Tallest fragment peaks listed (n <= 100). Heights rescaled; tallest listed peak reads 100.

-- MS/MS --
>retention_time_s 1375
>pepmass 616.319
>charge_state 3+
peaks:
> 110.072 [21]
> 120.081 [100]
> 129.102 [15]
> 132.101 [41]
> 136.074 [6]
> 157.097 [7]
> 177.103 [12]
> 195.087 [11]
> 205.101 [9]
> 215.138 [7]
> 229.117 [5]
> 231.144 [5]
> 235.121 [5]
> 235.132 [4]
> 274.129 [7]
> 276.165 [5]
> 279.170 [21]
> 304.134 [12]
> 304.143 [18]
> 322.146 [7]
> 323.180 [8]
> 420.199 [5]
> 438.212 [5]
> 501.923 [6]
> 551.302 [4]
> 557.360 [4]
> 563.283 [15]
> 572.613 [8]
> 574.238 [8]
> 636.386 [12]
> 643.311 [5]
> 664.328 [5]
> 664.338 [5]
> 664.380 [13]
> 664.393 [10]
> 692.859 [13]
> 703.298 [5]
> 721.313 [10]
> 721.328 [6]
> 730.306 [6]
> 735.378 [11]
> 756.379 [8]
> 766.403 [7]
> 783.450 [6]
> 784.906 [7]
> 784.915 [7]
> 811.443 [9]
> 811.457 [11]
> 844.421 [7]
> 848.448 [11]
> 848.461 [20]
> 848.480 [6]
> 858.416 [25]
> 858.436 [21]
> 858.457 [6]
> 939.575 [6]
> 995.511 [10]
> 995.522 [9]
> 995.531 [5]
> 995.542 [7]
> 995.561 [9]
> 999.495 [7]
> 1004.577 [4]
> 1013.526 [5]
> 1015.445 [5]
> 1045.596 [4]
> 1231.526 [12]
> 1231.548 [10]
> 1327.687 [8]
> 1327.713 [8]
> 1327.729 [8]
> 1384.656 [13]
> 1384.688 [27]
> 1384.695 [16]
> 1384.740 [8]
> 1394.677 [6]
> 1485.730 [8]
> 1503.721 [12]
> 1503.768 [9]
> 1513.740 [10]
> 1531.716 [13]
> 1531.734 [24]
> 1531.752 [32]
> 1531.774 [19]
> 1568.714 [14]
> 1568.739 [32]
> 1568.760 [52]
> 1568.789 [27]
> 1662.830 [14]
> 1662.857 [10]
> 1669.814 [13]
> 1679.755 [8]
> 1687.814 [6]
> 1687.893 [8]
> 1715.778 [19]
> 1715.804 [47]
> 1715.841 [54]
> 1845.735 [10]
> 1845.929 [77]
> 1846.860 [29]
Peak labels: 132.10: y1 +L; 279.17: y2 +F; 999.50: y9; 1662.86: y15; 322.15: b3 +SPH; 735.38: b7; 848.46: b8 +L; 995.53: b9 +F; 756.38: b14^2; 1568.76: b15 +G; 1715.84: b16 +F; 858.42: b16^2; 304.14: b3-H2O; 157.10: a2; 323.18: internal-HGK; 438.21: internal-HGKD; 110.07: H immonium; 120.08: F immonium
Ranking:
#1 SPHGKDLLFKDSADGFL (0.99)
Modifications: none | Formula: C84H127N21O26 | Theoretical neutral mass: 1845.9261 Da | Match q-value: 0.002 | Protein: Serotransferrin (TF, Q29443) | Residues: 310-326 | Protein's organism: Bos taurus | Observed mass: 1845.935 Da | Order not shown by the fragments: S1-P2, G4-L7, K10-D14

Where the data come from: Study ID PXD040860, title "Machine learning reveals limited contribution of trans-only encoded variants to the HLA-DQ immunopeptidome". The sample is from Homo sapiens. Sample details: run type: fraction series; strain: IHW09084; material: HLA-homozygous B lymphoblastoid cells; medium: RPMI with 15% fetal bovine serum and sodium pyruvate; extract: HLA-DQ-bound peptides (SPVL3 antibody affinity eluate); fraction: RP-HPLC fraction 22. Sample preparation did not include digestion with a protease. Run on TripleTOF 5600.